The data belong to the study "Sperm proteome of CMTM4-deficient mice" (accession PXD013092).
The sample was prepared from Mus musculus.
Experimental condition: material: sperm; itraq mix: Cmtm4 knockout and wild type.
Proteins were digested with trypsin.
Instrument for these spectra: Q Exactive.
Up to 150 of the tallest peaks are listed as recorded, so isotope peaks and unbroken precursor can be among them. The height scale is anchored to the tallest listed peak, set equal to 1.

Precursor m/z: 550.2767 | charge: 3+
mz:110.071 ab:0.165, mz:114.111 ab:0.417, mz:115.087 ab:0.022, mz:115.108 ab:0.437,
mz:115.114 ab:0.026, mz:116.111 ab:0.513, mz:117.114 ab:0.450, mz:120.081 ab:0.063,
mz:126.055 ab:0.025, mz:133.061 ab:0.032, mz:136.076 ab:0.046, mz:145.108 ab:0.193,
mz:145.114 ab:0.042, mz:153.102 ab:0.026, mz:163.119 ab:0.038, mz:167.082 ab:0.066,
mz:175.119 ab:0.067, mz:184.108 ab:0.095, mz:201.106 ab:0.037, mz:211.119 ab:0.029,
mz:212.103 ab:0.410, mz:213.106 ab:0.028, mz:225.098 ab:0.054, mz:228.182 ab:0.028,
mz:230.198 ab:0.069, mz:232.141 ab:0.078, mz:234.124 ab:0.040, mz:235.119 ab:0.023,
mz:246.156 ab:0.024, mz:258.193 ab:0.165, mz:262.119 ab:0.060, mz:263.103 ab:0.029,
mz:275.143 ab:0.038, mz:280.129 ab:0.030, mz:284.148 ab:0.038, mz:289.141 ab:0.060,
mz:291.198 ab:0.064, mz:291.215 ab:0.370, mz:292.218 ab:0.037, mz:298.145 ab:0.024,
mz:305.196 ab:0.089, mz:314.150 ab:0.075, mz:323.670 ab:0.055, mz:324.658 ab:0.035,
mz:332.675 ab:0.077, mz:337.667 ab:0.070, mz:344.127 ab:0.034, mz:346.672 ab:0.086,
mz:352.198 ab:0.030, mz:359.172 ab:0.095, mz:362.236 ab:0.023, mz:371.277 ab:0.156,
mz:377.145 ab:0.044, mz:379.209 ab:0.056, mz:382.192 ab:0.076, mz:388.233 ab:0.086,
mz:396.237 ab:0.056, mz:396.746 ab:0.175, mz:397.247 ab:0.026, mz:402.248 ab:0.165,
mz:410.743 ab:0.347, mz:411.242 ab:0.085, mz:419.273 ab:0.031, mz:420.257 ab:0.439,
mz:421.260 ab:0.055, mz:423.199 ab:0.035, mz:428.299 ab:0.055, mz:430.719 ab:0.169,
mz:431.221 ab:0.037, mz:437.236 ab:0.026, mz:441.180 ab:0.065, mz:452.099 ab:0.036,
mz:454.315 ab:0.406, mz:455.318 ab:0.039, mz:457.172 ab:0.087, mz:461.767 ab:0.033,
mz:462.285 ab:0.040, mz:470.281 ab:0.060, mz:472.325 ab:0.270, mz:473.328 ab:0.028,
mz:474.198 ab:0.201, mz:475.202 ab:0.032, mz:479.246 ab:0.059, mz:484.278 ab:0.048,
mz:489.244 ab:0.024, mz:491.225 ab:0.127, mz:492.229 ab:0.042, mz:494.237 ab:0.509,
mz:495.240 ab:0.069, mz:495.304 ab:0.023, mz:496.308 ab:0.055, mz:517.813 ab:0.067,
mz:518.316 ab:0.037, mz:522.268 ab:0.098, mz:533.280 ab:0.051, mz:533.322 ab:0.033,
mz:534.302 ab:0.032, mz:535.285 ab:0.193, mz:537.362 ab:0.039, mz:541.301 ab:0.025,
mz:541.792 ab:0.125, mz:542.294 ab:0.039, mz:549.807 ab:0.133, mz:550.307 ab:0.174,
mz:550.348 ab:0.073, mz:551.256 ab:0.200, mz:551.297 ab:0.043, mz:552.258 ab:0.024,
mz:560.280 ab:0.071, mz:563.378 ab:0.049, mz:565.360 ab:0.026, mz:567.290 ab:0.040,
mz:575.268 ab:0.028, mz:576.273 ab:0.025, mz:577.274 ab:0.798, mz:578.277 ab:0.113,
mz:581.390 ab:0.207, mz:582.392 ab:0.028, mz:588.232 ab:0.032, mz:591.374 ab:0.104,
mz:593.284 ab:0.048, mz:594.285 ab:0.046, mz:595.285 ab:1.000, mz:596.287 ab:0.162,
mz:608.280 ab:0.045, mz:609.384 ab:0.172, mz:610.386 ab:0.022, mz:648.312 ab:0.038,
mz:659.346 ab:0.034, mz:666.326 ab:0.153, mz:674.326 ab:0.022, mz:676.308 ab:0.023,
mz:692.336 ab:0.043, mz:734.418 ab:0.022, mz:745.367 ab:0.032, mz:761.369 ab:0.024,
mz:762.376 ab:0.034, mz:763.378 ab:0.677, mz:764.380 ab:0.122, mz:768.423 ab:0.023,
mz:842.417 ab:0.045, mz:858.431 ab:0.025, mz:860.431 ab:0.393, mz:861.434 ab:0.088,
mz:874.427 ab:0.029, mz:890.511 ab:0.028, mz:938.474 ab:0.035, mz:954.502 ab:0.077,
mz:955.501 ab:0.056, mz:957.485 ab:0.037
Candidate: [+144.1021]-SFDTPPPPMDEK[+144.1021], secure, 99%
Elemental formula: C68[13C]6H113N15[15N]2O23S | Calculated monoisotopic mass: 1647.8058 Da | Error: +1.5 ppm | Intensity explained: 52% | Bonds covered: 11 of 11 | Neutral mass: 1647.808 Da
Identified fragments:
y1	291.215
y2	420.257
y3	535.285
y4	666.326
y5	763.378
y5 2+	382.192
y6	860.431
y6 2+	430.719
y7	957.485
y7 2+	479.246
b1	232.141
b2	379.209
b3	494.237
b4	595.285
b5	692.336
y2-H2O	402.248
y4-H2O	648.312
y4-H2O 2+	324.658
y5-H2O	745.367
y6-H2O	842.417
b4-H2O	577.274
b5-H2O	674.326
a4	567.290
FD internal	263.103
PMD internal	344.127
PPMD internal	441.180
F immonium	120.081
intact tag	145.108
tag reporter	114.111
tag reporter	115.108
tag reporter	115.114
tag reporter	116.111
tag reporter	117.114
y1 13C	292.218
y2 13C	421.260
y6 2+ 13C	431.221
b3 13C	495.240
b4-H2O 13C	578.277
b4 13C	596.287
y5 13C	764.380
y6 13C	861.434